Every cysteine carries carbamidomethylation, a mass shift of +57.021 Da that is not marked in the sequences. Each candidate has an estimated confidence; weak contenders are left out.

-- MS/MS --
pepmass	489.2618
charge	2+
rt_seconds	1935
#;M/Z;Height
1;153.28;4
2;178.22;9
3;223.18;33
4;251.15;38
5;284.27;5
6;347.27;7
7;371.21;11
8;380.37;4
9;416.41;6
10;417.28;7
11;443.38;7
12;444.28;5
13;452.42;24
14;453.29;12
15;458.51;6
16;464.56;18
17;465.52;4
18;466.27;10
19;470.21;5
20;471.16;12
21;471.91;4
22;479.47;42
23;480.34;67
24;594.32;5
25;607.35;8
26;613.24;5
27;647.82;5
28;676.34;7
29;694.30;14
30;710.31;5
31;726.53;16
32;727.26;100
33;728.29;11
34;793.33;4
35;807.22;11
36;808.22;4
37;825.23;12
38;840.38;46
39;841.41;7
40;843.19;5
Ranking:
1. HINELSMK[Label:13C(6)] (99%)
PTMs: a heavy SILAC label on K8
Elemental formula: C35[13C]6H70N12O13S
Precursor mass error: -1.7 ppm
Explained intensity: 66%
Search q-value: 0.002
Species: Mus musculus
Order not shown by the fragments: E4-L5
Ion assignments:
284.27: y2
371.21: y3
613.24: y5
727.26: y6
840.38: y7
251.15: b2
607.35: b5
694.30: b6
825.23: b7
466.27: y4-H2O
710.31: y6-NH3
347.27: b3-H2O
676.34: b6-H2O
807.22: b7-H2O
223.18: a2
480.34: p-H2O^2+
728.29: y6 isotope
808.22: b7-H2O isotope
841.41: y7 isotope

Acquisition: The sample derives from Mus musculus. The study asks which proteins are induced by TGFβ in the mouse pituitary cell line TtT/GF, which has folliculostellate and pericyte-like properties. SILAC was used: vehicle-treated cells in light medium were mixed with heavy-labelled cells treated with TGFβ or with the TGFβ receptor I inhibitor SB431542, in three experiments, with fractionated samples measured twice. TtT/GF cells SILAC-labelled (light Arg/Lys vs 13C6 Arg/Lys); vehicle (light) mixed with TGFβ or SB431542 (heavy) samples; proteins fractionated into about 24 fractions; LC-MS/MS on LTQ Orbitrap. Sample conditions: strain: TtT/GF; material: cultured cells; silac mix: vehicle (light) and TGFβ (heavy); fraction: fraction 13. enzyme=trypsin. The mass spectrometer was LTQ Orbitrap. The fragment scans are low resolution (about ±0.5 m/z).